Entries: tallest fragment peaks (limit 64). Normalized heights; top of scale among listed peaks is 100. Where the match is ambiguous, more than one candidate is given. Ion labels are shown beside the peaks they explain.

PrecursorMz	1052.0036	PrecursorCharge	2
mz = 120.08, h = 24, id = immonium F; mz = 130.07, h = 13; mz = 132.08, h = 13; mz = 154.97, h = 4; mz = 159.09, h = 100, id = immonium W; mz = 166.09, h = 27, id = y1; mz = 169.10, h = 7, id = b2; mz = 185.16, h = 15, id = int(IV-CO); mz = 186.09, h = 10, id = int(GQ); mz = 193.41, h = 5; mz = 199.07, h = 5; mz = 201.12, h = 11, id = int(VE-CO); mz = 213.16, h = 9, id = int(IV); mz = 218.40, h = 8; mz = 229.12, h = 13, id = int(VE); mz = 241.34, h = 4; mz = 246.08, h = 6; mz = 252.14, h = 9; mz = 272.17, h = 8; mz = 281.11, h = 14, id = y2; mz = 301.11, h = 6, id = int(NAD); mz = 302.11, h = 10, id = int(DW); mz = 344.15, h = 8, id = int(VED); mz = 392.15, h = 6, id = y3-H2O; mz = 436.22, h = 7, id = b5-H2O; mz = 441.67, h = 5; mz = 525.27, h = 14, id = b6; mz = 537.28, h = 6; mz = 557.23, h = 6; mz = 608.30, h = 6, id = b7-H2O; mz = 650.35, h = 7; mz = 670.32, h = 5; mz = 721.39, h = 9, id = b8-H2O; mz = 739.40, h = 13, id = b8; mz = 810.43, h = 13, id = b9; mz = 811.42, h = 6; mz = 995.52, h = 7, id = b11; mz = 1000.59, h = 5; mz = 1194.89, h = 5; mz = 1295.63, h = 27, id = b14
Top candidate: APSPTATLAGQNADWIVEDF
Probability correct: 0.90
Modified residues: none; Elemental formula: C94H139N23O32; Theoretical neutral mass: 2101.9956 Da; Precursor error: -1.4 ppm; Intensity explained: 75%; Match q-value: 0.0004; Observed mass: 2101.993 Da; Peptide ends: one end was not made by the enzyme; Residues whose order the peaks leave open: A1-P2, S3-A6, T7-L8, G10-Q11, N12-D14, W15-E18

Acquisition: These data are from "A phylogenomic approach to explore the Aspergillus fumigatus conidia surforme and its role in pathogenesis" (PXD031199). Conditions of this sample: material: conidial surface peptides (trypsin shaving); medium: potato dextrose agar. Digestion of the proteins employed trypsin. Measurements were performed with Q Exactive HF as the instrument.